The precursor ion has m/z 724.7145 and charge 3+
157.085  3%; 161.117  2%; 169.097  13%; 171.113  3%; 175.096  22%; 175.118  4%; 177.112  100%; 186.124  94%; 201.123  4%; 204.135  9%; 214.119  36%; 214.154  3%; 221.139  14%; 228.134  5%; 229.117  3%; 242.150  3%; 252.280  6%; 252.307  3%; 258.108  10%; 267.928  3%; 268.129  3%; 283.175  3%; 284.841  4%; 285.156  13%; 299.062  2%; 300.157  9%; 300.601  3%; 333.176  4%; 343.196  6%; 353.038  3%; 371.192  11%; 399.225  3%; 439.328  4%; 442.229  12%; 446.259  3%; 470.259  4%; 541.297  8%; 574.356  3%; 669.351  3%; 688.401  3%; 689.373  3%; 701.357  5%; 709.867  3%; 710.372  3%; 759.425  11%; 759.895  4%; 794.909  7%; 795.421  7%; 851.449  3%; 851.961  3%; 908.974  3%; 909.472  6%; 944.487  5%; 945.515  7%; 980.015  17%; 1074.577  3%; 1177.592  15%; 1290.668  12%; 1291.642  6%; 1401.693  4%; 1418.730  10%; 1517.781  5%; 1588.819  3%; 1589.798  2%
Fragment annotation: 204.135: y2, 333.176: y3, 446.259: y4, 574.356: y5, 688.401: y6, 759.425: y7, 1074.577: y10, 1177.592: y11, 1290.668: y12, 1418.730: y13, 709.867: y13^2, 1517.781: y14, 1588.819: y15, 794.909: y15^2, 851.449: y16^2, 908.974: y17^2, 944.487: y18^2, 980.015: y19^2, 214.119: b2, 285.156: b3, 1401.693: y13-NH3, 701.357: y13-NH3^2, 268.129: b3-NH3, 186.124: a2, 171.113: int. VA, 201.123: int. DI-CO, 214.154: int. QL-CO, 228.134: int. VQ, 229.117: int. DI, 242.150: int. QL, 258.108: int. AAD, 300.157: int. ADI, 371.192: int. AADI, 399.225: int. DIAV, 710.372: y13^2 isotope, 909.472: y17^2 isotope
Top hit: NVAADIAVQLCESVANKLEGK - 99%
Mods: none
Molecular formula: C92H158N26O32S
Calculated mass: 2171.1256 Da
Backbone bonds with an ion: 16 of 20
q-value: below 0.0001
Order not shown by the fragments: N1-V2, E12-V14, G20-K21

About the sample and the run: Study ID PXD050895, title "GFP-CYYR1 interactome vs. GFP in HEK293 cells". Origin (species): Homo sapiens. Enzyme used for proteolysis: trypsin. Acquisition details: instrument Q Exactive HF-X, fragmentation HCD.